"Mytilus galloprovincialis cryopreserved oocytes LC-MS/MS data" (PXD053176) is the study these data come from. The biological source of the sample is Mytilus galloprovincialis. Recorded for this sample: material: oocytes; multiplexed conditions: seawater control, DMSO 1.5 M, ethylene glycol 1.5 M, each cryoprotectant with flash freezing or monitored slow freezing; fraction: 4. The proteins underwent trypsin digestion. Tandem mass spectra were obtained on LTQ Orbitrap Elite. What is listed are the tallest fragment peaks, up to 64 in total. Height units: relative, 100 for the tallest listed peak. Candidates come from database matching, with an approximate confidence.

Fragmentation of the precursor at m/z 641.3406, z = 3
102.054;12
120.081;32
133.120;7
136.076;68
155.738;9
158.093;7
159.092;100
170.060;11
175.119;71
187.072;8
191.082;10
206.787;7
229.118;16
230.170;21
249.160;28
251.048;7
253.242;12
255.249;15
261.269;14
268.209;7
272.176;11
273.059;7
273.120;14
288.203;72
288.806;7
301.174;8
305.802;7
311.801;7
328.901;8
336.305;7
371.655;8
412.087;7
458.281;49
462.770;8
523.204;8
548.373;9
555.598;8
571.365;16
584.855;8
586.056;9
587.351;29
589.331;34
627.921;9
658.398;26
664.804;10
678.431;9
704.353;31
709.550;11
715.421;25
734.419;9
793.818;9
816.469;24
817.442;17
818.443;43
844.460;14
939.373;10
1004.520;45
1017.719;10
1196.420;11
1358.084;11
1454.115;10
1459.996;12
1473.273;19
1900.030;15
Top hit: [TMT6plex]-LDLSGETENFALDIR [very high]
Formula: C81[13C]4H137N20[15N]O29
Calculated monoisotopic mass: 1920.9996 Da
Mass error: +0.2 ppm
Matched intensity: 34%
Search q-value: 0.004
Observed mass: 1921.000 Da
Order taken from the database: L1-D2, T7-N9, A11-D13
Peak identities:
- E immonium, 102.054
- F immonium, 120.081
- y1-NH3, 158.093
- y1, 175.119
- tag ion, 230.170
- y2, 288.203
- b2, 458.281
- b3, 571.365
- y5, 587.351
- b4, 658.398
- b5, 715.421
- y6, 734.419
- a6, 816.469
- b6, 844.460